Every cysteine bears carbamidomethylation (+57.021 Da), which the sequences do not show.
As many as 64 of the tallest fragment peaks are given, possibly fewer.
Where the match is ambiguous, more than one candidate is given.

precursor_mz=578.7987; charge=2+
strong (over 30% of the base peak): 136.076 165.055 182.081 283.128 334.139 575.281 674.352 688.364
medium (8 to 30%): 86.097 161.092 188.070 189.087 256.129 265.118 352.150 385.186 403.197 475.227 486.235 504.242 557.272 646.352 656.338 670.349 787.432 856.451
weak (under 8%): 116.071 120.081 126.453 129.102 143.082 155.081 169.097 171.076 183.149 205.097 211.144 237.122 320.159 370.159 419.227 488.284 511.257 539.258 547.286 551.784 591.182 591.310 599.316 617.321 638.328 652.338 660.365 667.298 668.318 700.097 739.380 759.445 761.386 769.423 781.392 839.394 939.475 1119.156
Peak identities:
y1: 182.081
Y immonium: 136.076
y2: 283.128
b7: 688.364
PGTFTA internal: 575.281
ST internal: 189.087
L/I immonium: 86.097
b9-H2O: 856.451
PGTFT internal: 504.242
b8: 787.432
PGTF internal: 403.197
b7-H2O: 670.349
y2-H2O: 265.118
PGT internal: 256.129
ST-CO internal: 161.092
y3-H2O: 352.150
a7: 660.365
b6-H2O: 599.316
a2: 183.149
ST-H2O internal: 171.076
F immonium: 120.081
y3: 370.159
b2: 211.144
b8-H2O: 769.423
FTAV internal: 419.227
b6: 617.321
PG internal: 155.081
FTA internal: 320.159
Top hit: IPGTFTAVSTY
Probability correct: 0.99
Modifications: none | Molecular formula: C54H81N11O17 | Explained intensity: 61% | Cleavages seen: 6 of 10 | Organism: Sordaria macrospora | Observed mass: 1155.583 Da

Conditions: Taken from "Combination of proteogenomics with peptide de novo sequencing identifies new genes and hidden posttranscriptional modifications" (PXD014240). This one is from Sordaria macrospora. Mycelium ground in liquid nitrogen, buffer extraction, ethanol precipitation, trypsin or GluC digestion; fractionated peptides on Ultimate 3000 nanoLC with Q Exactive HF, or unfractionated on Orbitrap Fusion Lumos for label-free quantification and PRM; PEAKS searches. Sample details: strain: R19027 (wild type); genotype: wild type; genome: PRJNA391581; material: mycelium; time: 7 days; medium: BMM liquid medium; method: trypsin digestion, pH 8. Proteins were proteolysed with trypsin.